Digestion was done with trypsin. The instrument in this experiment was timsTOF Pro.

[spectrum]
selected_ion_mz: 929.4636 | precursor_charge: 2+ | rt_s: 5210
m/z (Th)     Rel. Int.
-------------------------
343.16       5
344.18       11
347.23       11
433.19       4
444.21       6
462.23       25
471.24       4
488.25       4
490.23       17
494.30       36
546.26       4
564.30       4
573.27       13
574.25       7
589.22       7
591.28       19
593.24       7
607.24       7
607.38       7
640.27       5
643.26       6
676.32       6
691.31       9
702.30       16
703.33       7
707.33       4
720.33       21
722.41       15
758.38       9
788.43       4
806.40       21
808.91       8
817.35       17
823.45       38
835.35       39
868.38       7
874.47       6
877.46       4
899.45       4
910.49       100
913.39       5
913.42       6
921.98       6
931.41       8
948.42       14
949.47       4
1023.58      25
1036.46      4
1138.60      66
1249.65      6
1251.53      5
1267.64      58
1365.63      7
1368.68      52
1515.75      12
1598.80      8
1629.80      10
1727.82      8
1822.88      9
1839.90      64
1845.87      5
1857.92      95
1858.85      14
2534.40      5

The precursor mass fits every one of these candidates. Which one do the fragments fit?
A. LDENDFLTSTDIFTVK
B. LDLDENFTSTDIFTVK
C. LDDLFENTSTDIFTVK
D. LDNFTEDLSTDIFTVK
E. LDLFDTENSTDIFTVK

It's D: LDNFTEDLSTDIFTVK. Matching the b and y ions to the spectrum gives 9 for A, 9 for B, 9 for C, 20 for D and 9 for E.

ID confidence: 0.99
Ions assigned:
y8	910.49
y10	1138.60
y11	1267.64
y12	1368.68
b7	835.35
y7	823.45
y4	494.30
y9	1023.58
a4	462.23
y14-H2O^2	806.40
b6	720.33
b5	591.28
b7-H2O	817.35
b4	490.23
b6-H2O	702.30
y6	722.41
b8	948.42
b5-H2O	573.27
y13	1515.75
y3	347.23
y14	1629.80
y13^2	758.38
b8-NH3	931.41
y15-NH3	1727.82
y5	607.38
b5-NH3	574.25
y11-H2O	1249.65
b3	343.16
b11	1251.53